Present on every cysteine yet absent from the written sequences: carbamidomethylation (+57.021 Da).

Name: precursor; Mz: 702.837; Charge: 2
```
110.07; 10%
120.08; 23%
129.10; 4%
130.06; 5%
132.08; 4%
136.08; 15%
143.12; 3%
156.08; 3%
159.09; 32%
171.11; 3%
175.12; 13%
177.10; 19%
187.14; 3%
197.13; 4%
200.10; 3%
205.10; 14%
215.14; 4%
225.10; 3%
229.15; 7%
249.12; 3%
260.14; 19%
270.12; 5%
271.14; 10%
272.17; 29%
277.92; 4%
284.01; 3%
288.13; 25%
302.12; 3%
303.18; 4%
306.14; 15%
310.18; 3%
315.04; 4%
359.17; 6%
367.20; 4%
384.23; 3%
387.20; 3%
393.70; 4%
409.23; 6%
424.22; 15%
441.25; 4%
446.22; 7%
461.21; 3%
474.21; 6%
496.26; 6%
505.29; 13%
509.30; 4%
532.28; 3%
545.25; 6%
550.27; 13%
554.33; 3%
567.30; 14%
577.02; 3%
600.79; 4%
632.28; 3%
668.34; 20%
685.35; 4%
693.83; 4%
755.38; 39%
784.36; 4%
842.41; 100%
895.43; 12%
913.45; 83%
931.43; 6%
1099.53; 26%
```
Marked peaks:
y1 +R: 175.12
y2 +P: 272.17
y3 +H: 409.23
y4 +S: 496.26
y5 +A: 567.30
y6 +T: 668.34
y7 +S: 755.38
y8 +S: 842.41
y9 +A: 913.45
y10 +W: 1099.53
y10²⁺: 550.27
y11²⁺ +T: 600.79
b2 +GF: 205.10
b3 +T: 306.14
y9-H2O: 895.43
b3-H2O: 288.13
b4-H2O: 474.21
b5-H2O: 545.25
b6-H2O: 632.28
a2: 177.10
precursor-H2O²⁺: 693.83
int SH: 225.10
int FT: 249.12
int TWA: 359.17
imm. H: 110.07
imm. F: 120.08
imm. W: 159.09
Top candidate: GFTWASSTASHPR
Probability: 99%
Share of listed intensity explained: 73%; Bond coverage: 11 of 12; Protein match: Carbohydrate sulfotransferase 6 (CHST6, Q9GZX3); Position in protein: 382-394; Organism: Homo sapiens; Observed mass: 1403.659 Da

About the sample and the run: The biological material was derived from Homo sapiens. Fragmentation type: HCD.